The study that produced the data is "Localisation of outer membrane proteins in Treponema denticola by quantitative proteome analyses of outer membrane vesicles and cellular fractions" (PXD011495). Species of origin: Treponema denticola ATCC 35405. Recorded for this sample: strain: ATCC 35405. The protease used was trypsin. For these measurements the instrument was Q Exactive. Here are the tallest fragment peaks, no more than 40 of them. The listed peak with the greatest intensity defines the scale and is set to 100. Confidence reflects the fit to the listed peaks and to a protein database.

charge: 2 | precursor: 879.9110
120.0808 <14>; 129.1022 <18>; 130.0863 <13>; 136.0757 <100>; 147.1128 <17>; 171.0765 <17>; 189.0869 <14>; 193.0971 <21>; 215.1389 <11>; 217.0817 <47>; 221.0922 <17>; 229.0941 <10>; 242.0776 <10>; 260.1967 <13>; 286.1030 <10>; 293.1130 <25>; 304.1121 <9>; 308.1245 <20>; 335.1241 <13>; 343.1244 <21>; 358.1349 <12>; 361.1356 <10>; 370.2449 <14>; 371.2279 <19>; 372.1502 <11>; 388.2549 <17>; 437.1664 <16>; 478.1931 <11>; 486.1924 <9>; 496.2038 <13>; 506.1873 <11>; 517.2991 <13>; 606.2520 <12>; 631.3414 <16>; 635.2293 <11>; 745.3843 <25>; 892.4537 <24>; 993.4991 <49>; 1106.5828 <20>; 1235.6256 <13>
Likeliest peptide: TDSGYEITFNNEQLK
Estimated probability: 0.99
Alternatives: none
Mods: none; Theoretical neutral mass: 1757.8108 Da; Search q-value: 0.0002; Source protein: Lipoprotein (TDE_2188, Q73KM9); Taxon: Treponema denticola
Peak labels: imm Y (136.0757), y8 (993.4991), b2 (217.0817), int. YE (293.1130), y6 (745.3843), y7 (892.4537), b4-H2O (343.1244), int. GY-CO (193.0971), y9 (1106.5828), int. SGY (308.1245), y3-NH3 (371.2279), y1-H2O (129.1022), y1 (147.1128), y3 (388.2549), int. GY (221.0922), int. SGYE (437.1664), y5 (631.3414), a2 (189.0869), y3-H2O (370.2449), imm F (120.0808), y2 (260.1967), y10 (1235.6256), y1-NH3 (130.0863), y4 (517.2991), int. NNE (358.1349), b6-H2O (635.2293), b5-H2O (506.1873), int. IT (215.1389), int. NEQ (372.1502), b4 (361.1356), b3-H2O (286.1030), int. NN (229.0941), b3 (304.1121), int. NNEQ (486.1924)